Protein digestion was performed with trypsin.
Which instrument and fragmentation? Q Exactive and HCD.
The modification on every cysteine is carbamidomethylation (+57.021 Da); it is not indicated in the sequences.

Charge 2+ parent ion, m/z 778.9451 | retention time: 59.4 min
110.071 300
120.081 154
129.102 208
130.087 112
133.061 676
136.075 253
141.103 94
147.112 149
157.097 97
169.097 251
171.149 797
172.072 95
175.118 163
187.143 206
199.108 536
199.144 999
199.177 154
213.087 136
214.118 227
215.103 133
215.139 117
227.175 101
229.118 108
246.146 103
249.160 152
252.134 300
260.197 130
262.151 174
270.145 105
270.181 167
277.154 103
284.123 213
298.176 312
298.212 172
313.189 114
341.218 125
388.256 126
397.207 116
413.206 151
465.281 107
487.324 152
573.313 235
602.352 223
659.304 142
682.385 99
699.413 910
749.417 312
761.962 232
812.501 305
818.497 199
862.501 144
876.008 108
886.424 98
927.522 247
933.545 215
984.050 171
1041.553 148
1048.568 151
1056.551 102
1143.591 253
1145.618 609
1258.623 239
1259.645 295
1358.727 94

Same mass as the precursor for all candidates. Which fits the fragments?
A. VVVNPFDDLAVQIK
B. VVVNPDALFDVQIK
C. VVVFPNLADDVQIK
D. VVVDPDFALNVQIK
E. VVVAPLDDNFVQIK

VVVNPDALFDVQIK, candidate B.

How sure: fairly confident, 90%
Marked peaks: 120.08 Imm-F, 129.10 y1-H2O+, 130.09 y1-NH3+, 147.11 y1+, 171.15 a2+, 199.14 b2+, 260.20 y2+, 284.12 internal-PDA, 298.21 b3+, 313.19 internal-VVN, 341.22 internal-VQI, 388.26 y3+, 397.21 internal-PDAL, 487.32 y4+, 573.31 y10++, 602.35 y5+, 659.30 internal-PDALFD, 749.42 y6+, 862.50 y7+, 933.55 y8+, 1048.57 y9+, 1145.62 y10+, 1358.73 y12+